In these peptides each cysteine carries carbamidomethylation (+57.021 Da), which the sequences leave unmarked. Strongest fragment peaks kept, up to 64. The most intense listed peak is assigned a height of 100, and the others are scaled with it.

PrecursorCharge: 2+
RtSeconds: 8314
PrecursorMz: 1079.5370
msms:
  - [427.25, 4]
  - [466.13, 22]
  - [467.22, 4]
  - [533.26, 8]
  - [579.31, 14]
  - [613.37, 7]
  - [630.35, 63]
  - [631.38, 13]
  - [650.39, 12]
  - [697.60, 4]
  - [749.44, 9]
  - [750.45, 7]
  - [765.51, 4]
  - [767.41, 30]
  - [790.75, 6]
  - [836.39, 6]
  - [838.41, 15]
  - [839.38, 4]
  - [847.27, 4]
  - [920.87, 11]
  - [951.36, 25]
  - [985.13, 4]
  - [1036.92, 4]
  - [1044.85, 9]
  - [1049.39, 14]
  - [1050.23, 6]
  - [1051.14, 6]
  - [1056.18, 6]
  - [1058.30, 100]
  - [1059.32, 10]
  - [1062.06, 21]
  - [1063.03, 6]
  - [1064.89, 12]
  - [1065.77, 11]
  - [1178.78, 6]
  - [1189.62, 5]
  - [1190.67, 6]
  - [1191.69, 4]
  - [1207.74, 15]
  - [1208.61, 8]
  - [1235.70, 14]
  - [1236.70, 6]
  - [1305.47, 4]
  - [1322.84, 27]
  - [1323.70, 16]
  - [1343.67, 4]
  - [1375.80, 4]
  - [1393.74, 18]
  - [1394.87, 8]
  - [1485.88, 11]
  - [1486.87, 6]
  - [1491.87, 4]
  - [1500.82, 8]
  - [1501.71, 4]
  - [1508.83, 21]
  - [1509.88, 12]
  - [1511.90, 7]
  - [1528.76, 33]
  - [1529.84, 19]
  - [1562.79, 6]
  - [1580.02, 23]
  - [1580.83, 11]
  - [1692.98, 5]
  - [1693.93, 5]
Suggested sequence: (carb)-GFAFLADASGNLLAHPSNQGK
Conf.: 80%
Other possibilities: another sequence or form, 20%
Measured neutral mass: 2157.059 Da
Identified fragments: 466.13 = b4+; 467.22 = b4+ isotope; 533.26 = y5+; 579.31 = b5+; 613.37 = y6-NH3+; 630.35 = y6+; 631.38 = y6+ isotope; 650.39 = b6+; 697.60 = y14++; 749.44 = y7-H2O+; 765.51 = b7+; 767.41 = y7+; 836.39 = b8+; 838.41 = y8+; 839.38 = y8+ isotope; 951.36 = y9+; 1178.78 = y11+; 1189.62 = b12-H2O+; 1190.67 = b12-NH3+; 1191.69 = b12-NH3+ isotope; 1207.74 = b12+; 1208.61 = b12+ isotope; 1235.70 = y12+; 1236.70 = y12+ isotope; 1322.84 = y13+; 1323.70 = y13+ isotope; 1375.80 = y14-H2O+; 1393.74 = y14+; 1394.87 = y14+ isotope; 1491.87 = y15-NH3+; 1500.82 = a15+; 1508.83 = y15+; 1509.88 = y15+ isotope; 1511.90 = b15-NH3+; 1528.76 = b15+; 1529.84 = b15+ isotope; 1562.79 = y16-NH3+; 1692.98 = y17+; 1693.93 = y17+ isotope

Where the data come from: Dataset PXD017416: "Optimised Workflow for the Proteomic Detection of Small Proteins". The origin of the sample is Bacillus subtilis subsp. subtilis str. 168. Sample details: strain: 168 trp+; material: cells; extract: Lys-C digest; method: LTQ Orbitrap Elite, CID. For these spectra the fragmentation method was CID. MS2 resolution: low (0.5 m/z tolerance).